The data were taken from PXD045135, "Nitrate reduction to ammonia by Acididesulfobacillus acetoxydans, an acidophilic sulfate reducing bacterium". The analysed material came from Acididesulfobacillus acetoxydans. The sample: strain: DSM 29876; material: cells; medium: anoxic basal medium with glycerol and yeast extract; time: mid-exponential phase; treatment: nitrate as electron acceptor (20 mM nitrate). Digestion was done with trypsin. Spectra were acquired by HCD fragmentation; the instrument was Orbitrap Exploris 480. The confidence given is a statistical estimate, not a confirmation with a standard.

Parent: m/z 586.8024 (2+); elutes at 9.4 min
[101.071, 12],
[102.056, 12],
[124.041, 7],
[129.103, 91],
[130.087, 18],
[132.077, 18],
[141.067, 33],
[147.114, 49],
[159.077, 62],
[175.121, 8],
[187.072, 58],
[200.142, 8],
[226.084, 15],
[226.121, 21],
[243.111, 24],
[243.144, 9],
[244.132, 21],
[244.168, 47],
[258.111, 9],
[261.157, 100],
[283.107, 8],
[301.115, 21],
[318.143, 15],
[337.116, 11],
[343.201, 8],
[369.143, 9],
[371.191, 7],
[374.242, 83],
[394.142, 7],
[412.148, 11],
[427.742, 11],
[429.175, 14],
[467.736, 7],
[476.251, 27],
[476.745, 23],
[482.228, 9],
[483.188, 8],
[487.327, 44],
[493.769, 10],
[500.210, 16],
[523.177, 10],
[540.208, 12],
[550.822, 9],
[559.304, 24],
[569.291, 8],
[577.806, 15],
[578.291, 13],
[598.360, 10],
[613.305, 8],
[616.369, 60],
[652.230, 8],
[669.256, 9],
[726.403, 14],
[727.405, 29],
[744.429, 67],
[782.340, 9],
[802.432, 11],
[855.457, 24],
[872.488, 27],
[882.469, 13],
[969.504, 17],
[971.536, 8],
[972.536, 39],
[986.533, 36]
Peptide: GENQQEILNK 99%
PTMs: none; Precursor error: +5.9 ppm; Bond coverage: 8 of 9; Protein's organism: Acididesulfobacillus acetoxydans
Peaks accounted for: 147.114 y1 +K, 261.157 y2 +N, 374.242 y3 +L, 487.327 y4 +I, 616.369 y5 +E, 744.429 y6 +Q, 872.488 y7 +Q, 986.533 y8 +N, 493.769 y8^2, 187.072 b2 +GE, 301.115 b3 +N, 429.175 b4 +Q, 129.103 y1-H2O, 130.087 y1-NH3, 243.144 y2-H2O, 244.132 y2-NH3, 598.360 y5-H2O, 727.405 y6-NH3, 855.457 y7-NH3, 427.742 y7-H2O^2, 969.504 y8-NH3, 283.107 b3-H2O, 412.148 b4-NH3, 540.208 b5-NH3, 669.256 b6-NH3, 782.340 b7-NH3, 159.077 a2, 578.291 precursor-NH3^2, 243.111 internal-NQ, 258.111 internal-QE, 371.191 internal-QEI, 500.210 internal-ENQQ, 101.071 immonium Q, 102.056 immonium E